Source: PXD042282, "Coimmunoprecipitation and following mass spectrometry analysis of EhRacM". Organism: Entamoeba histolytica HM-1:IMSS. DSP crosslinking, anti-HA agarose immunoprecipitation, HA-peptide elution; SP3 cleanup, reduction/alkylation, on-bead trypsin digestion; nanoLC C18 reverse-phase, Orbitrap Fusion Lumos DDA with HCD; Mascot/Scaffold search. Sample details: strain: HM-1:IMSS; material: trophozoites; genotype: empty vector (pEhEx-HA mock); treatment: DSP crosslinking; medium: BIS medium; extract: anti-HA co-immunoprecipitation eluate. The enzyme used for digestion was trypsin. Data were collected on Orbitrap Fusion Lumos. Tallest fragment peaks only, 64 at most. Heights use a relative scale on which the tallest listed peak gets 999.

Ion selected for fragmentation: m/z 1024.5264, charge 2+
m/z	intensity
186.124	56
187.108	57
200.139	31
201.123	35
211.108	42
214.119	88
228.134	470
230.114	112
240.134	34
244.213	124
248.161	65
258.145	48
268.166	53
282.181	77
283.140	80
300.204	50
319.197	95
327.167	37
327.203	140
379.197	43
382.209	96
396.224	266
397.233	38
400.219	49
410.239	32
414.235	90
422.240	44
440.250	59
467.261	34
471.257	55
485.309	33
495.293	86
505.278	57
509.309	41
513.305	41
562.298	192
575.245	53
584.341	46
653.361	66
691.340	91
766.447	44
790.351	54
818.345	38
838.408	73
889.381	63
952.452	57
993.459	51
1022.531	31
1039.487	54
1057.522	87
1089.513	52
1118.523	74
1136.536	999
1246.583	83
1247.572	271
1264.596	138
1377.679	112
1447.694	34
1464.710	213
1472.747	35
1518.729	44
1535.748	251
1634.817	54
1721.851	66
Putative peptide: INVSVASLQPSNFEGWATK (prob. 99%)
Theoretical neutral mass: 2047.0375 Da
Mass error: +0.4 ppm
Share of listed intensity explained: 78%
Cleavages seen: 16 of 18
Measured neutral mass: 2047.038 Da
Stretches of unproven order: I1-N2, T18-K19
Assignments:
186.124  internal-NV-28
187.108  internal-VS
200.139  a2
201.123  internal-SL
211.108  b2-17
214.119  internal-NV
228.134  b2
240.134  internal-SVA-18
248.161  y2
258.145  internal-SVA
319.197  y3
327.203  b3
396.224  b4-18
400.219  internal-NVSV
414.235  b4
485.309  a5
495.293  b5-18
505.278  y4
513.305  b5
562.298  y5
575.245  internal-PSNFE
584.341  b6
653.361  b7-18
691.340  y6
766.447  b8-18
838.408  y7
952.452  y8
1039.487  y9
1118.523  y10-18
1136.536  y10
1246.583  y11-18
1247.572  y11-17
1264.596  y11
1377.679  y12
1447.694  y13-17
1464.710  y13
1518.729  y14-17
1535.748  y14
1634.817  y15
1721.851  y16